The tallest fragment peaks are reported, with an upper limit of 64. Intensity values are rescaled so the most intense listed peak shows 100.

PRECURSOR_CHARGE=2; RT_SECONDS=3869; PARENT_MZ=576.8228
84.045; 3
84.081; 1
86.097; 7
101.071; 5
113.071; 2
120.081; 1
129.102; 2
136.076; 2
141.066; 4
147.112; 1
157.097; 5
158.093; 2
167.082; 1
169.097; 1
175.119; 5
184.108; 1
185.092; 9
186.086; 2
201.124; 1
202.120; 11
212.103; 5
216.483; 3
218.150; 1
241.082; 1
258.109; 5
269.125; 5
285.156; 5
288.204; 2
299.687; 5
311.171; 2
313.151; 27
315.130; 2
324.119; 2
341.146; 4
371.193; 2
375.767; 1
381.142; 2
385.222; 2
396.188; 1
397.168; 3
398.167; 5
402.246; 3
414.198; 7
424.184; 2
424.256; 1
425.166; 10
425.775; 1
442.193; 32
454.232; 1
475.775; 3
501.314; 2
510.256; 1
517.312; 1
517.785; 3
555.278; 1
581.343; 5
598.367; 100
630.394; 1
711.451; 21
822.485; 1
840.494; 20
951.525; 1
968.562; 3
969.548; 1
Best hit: [Delta:H(2)C(2)]-TGQEIPVNLR [85%]
Mods: an acetaldehyde adduct on the N-terminus
Calculated monoisotopic mass: 1151.6299 Da
Share of listed intensity explained: 81%
Source protein: Cytosolic non-specific dipeptidase (Cndp2, Q9D1A2)
Residues the ladder does not order: T1-G2
Assigned peaks:
175.12	y1
288.20	y2
402.25	y3
501.31	y4
598.37	y5
299.69	y5++
711.45	y6
840.49	y7
185.09	b2
313.15	b3
442.19	b4
555.28	b5
158.09	y1-NH3
385.22	y3-NH3
581.34	y5-NH3
822.49	y7-H2O
951.53	y8-NH3
475.78	y8-H2O++
167.08	b2-H2O
424.18	b4-H2O
425.17	b4-NH3
157.10	a2
285.16	a3
414.20	a4
186.09	int(GQ)
258.11	int(QE)
311.17	int(PVN)
315.13	int(GQE)
371.19	int(QEI)
424.26	int(IPVN)
84.05	E-H2O immonium
86.10	L/I immonium
101.07	Q immonium

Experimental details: The sample was prepared from Mus musculus. Experimental condition: strain: C57BL/6; material: jejunum enterocytes. Digestion was done with trypsin. Fragmentation mode: HCD.